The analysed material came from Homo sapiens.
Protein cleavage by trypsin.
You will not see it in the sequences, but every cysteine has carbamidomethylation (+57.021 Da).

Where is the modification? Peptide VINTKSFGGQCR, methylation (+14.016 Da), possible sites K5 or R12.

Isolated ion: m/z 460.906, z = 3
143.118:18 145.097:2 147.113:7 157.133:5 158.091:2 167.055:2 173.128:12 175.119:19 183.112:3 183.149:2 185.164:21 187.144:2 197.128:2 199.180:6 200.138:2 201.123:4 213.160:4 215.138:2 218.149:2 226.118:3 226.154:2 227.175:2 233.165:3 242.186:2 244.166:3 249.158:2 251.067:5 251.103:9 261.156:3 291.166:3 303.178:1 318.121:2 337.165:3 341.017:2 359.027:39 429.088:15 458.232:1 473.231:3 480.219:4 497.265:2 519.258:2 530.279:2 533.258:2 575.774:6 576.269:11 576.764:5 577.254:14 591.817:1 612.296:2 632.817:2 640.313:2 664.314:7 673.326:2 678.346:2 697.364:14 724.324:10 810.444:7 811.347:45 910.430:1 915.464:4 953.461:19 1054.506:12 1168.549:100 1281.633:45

The modification is located at K5, i.e. VINTK[Methyl]SFGGQCR. For y1 at 175.119, y5 at 577.254 and y7 at 811.347, K5 gives a match and placement on R12 gives none.

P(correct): 0.90
Interpreted peaks:
y10 1168.549
y11 1281.633
y7 811.347
a2 185.164
y8 953.461
y1 175.119
y5 577.254
y9 1054.506
y10-17^2+ 576.269
y6 724.324
y10-18^2+ 575.774
b2 213.160
TK[Methyl] internal 244.166
y1-17 158.091
TK[Methyl]-18 internal 226.154
y2-17 318.121